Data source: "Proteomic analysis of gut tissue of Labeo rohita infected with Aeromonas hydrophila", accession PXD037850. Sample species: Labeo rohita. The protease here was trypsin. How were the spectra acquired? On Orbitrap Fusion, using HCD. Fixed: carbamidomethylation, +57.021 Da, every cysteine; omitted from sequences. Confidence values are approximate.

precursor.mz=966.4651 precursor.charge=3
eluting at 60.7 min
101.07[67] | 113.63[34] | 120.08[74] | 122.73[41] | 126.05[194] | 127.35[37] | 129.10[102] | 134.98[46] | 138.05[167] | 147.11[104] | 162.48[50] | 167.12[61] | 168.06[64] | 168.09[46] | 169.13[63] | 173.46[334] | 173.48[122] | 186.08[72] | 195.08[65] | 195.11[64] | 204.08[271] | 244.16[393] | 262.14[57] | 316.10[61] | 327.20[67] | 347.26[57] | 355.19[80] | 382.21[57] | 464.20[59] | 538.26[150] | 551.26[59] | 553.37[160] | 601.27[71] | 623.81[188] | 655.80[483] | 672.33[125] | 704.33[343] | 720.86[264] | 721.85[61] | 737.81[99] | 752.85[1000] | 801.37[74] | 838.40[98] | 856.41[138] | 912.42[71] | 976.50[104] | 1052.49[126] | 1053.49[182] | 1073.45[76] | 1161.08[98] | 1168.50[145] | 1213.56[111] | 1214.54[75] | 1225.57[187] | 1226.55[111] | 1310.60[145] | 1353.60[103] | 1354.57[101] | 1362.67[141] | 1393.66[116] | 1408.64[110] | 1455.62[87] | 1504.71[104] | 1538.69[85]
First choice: TGPVASASGGAPSGGAPAPPPPGPPPPM[Oxidation]DFDK (90%)
Modified residues: oxidation on M28
Precursor error: +1.1 ppm
Intensity explained: 46%
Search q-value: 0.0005
Protein match: Adenylyl cyclase-associated protein (H4Q32_006205, A0ABQ8LQF4)
Protein's organism: Labeo rohita
Observed mass: 2896.373 Da
Peak identities:
101.07[67] <unassigned> | 113.63[34] <unassigned> | 120.08[74] <F immonium> | 122.73[41] <unassigned> | 126.05[194] <unassigned> | 127.35[37] <unassigned> | 129.10[102] <y1-H2O> | 134.98[46] <unassigned> | 138.05[167] <unassigned> | 147.11[104] <y1> | 162.48[50] <unassigned> | 167.12[61] <unassigned> | 168.06[64] <unassigned> | 168.09[46] <unassigned> | 169.13[63] <unassigned> | 173.46[334] <unassigned> | 173.48[122] <unassigned> | 186.08[72] <unassigned> | 195.08[65] <unassigned> | 195.11[64] <unassigned> | 204.08[271] <unassigned> | 244.16[393] <unassigned> | 262.14[57] <y2> | 316.10[61] <unassigned> | 327.20[67] <a4> | 347.26[57] <unassigned> | 355.19[80] <b4> | 382.21[57] <unassigned> | 464.20[59] <unassigned> | 538.26[150] <unassigned> | 551.26[59] <unassigned> | 553.37[160] <unassigned> | 601.27[71] <unassigned> | 623.81[188] <y12-CH4SO++> | 655.80[483] <y12++> | 672.33[125] <y13-CH4SO++> | 704.33[343] <y13++> | 720.86[264] <y14-CH4SO++> | 721.85[61] <unassigned> | 737.81[99] <unassigned> | 752.85[1000] <y14++> | 801.37[74] <y7-CH4SO> | 838.40[98] <b11-H2O> | 856.41[138] <b11> | 912.42[71] <unassigned> | 976.50[104] <unassigned> | 1052.49[126] <y10-CH4SO> | 1053.49[182] <unassigned> | 1073.45[76] <unassigned> | 1161.08[98] <unassigned> | 1168.50[145] <unassigned> | 1213.56[111] <unassigned> | 1214.54[75] <unassigned> | 1225.57[187] <b16> | 1226.55[111] <unassigned> | 1310.60[145] <y12> | 1353.60[103] <unassigned> | 1354.57[101] <unassigned> | 1362.67[141] <unassigned> | 1393.66[116] <b18> | 1408.64[110] <unassigned> | 1455.62[87] <unassigned> | 1504.71[104] <y14> | 1538.69[85] <unassigned>